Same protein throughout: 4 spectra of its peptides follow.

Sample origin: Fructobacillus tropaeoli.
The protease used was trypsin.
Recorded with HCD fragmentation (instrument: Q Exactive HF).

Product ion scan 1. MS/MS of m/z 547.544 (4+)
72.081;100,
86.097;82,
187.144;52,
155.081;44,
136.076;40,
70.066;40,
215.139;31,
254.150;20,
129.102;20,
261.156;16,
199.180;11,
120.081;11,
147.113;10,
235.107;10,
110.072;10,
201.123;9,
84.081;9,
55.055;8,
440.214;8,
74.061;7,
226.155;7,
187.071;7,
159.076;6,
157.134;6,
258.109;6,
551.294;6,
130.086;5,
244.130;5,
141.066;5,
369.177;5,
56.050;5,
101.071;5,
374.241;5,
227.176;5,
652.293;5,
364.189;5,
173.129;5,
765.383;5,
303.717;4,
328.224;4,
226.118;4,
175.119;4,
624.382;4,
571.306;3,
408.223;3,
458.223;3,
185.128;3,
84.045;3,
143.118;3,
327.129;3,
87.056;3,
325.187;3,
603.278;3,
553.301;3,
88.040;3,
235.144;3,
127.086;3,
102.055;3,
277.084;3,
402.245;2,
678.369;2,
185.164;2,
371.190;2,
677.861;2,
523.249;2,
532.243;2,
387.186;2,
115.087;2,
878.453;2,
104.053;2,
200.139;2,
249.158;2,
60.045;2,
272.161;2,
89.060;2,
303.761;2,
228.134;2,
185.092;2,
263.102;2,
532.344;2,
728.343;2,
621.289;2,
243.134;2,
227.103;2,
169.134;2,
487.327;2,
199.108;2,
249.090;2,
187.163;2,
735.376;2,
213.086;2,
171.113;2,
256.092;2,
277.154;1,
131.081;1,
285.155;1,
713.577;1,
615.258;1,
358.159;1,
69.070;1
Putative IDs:
#1 ADAISLYVPGVPENHHLINK | confident, 99%
Peaks accounted for: 147.11 = y1 | 74.06 = y1^2+ | 261.16 = y2 | 131.08 = y2^2+ | 374.24 = y3 | 487.33 = y4 | 624.38 = y5 | 551.29 = y9^2+ | 677.86 = y12^2+ | 187.07 = b2 | 258.11 = b3 | 371.19 = b4 | 458.22 = b5 | 571.31 = b6 | 129.10 = y1-H2O | 130.09 = y1-NH3 | 244.13 = y2-NH3 | 440.21 = b5-H2O | 553.30 = b6-H2O | 159.08 = a2 | 127.09 = internal-PG-CO | 155.08 = internal-PG | 157.13 = internal-AI-CO | 173.13 = internal-IS-CO | 185.13 = internal-AI | 199.11 = internal-PE-CO | 199.18 = internal-LI-CO | 200.14 = internal-IN-CO | 201.12 = internal-IS | 227.10 = internal-PE | 227.18 = internal-LI | 228.13 = internal-IN | 249.16 = internal-LY-CO | 254.15 = internal-VPG | 272.16 = internal-AIS | 277.15 = internal-LY | 364.19 = internal-SLY | 387.19 = internal-DAIS | 728.34 = internal-PENHHL | 60.05 = Imm-S | 70.07 = Imm-P | 72.08 = Imm-V | 84.05 = Imm-E-H2O | 84.08 = Imm-K-NH3 | 86.10 = Imm-L/I | 87.06 = Imm-N | 88.04 = Imm-D | 102.06 = Imm-E | 110.07 = Imm-H | 136.08 = Imm-Y

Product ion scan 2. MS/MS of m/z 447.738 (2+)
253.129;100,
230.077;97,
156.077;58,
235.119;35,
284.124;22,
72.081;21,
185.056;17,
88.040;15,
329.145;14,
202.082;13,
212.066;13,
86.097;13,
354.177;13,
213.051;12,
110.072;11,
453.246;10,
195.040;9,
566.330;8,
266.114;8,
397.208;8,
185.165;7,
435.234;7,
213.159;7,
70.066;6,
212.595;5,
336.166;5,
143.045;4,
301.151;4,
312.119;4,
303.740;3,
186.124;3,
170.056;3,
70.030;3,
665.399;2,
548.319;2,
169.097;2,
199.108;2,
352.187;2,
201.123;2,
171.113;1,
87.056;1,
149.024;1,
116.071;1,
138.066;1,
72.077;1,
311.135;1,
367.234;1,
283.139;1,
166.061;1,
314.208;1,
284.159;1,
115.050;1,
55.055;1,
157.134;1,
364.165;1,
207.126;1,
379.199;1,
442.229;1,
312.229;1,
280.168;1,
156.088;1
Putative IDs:
#1 DNVLVTPH | confident, 99%
Peaks accounted for: 156.08 = y1 | 253.13 = y2 | 354.18 = y3 | 453.25 = y4 | 566.33 = y5 | 665.40 = y6 | 230.08 = b2 | 329.15 = b3 | 442.23 = b4 | 138.07 = y1-H2O | 235.12 = y2-H2O | 336.17 = y3-H2O | 435.23 = y4-H2O | 548.32 = y5-H2O | 212.07 = b2-H2O | 213.05 = b2-NH3 | 311.14 = b3-H2O | 312.12 = b3-NH3 | 88.04 = a1 | 202.08 = a2 | 301.15 = a3 | 171.11 = internal-TP-CO | 185.17 = internal-VL-CO | 199.11 = internal-TP | 201.12 = internal-VT | 213.16 = internal-VL | 312.23 = internal-VLV | 314.21 = internal-LVT | 70.07 = Imm-P | 72.08 = Imm-V | 86.10 = Imm-L/I | 87.06 = Imm-N | 110.07 = Imm-H

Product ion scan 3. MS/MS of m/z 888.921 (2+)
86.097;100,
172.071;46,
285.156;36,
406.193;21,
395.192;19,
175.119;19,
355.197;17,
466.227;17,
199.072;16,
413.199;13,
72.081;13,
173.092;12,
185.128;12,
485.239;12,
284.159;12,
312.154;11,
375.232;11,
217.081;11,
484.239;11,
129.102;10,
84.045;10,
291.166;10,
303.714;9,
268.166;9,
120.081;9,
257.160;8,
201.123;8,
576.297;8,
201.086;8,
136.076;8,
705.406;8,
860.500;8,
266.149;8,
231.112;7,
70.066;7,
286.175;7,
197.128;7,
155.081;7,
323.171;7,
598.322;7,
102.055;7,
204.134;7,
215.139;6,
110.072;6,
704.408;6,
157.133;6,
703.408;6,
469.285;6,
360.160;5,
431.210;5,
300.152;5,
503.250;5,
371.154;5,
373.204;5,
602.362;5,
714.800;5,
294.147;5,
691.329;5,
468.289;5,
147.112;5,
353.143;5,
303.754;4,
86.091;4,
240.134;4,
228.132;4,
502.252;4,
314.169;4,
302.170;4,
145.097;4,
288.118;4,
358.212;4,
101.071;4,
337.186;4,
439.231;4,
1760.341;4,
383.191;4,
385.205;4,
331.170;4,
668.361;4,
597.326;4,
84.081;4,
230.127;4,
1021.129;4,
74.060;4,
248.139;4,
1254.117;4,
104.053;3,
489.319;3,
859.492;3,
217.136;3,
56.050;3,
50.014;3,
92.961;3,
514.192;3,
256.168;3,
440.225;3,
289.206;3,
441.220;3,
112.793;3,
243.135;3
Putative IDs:
#1 GNLMDIDDVIDGLN(+0.98)SGK | confident, 99%
Peaks accounted for: 147.11 = y1 | 204.13 = y2 | 291.17 = y3 | 406.19 = y4 | 576.30 = y6 | 691.33 = y7 | 172.07 = b2 | 285.16 = b3 | 129.10 = y1-H2O | 502.25 = y5-NH3 | 514.19 = b5-NH3 | 257.16 = a3 | 360.16 = internal-LMD | 385.21 = internal-VIDG | 72.08 = Imm-V | 84.08 = Imm-K-NH3 | 86.10 = Imm-L/I | 104.05 = Imm-M

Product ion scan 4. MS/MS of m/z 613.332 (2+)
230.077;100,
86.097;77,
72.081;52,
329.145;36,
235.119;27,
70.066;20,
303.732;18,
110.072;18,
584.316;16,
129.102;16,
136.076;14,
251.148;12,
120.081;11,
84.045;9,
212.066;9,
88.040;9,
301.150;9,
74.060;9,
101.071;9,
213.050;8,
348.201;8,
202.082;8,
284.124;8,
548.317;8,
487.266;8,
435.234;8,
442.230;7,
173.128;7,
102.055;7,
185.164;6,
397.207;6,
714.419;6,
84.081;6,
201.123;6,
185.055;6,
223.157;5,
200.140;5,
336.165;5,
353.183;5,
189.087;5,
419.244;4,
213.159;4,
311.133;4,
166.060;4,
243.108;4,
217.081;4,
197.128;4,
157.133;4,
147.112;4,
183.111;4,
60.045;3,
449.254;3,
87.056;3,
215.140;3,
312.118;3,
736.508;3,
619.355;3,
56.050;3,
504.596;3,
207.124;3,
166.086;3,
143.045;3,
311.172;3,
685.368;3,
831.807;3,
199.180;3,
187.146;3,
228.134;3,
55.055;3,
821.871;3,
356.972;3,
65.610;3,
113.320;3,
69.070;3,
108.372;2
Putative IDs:
#1 DNVLVTPHIAF | confident, 99%
Peaks accounted for: 166.09 = y1 | 487.27 = y4 | 584.32 = y5 | 685.37 = y6 | 230.08 = b2 | 329.15 = b3 | 442.23 = b4 | 212.07 = b2-H2O | 213.05 = b2-NH3 | 311.13 = b3-H2O | 312.12 = b3-NH3 | 88.04 = a1 | 202.08 = a2 | 301.15 = a3 | 173.13 = internal-VT-CO | 183.11 = internal-VT-H2O | 185.16 = internal-VL-CO | 201.12 = internal-VT | 207.12 = internal-PH-CO | 213.16 = internal-VL | 223.16 = internal-HI-CO | 235.12 = internal-PH | 251.15 = internal-HI | 336.17 = internal-TPH | 348.20 = internal-PHI | 435.23 = internal-VTPH | 70.07 = Imm-P | 72.08 = Imm-V | 74.06 = Imm-T | 86.10 = Imm-L/I | 87.06 = Imm-N | 110.07 = Imm-H | 120.08 = Imm-F

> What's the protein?
D-lactate dehydrogenase (FTRO_0060350, A0A3F3HFV6).

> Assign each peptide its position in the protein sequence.
ADAISLYVPGVPENHHLINK (199-218), GNLMDIDDVIDGLNSGK (236-252), DNVLVTPH (289-296), DNVLVTPHIAF (289-299).

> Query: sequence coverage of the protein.
15% of the sequence (48 out of 331 residues).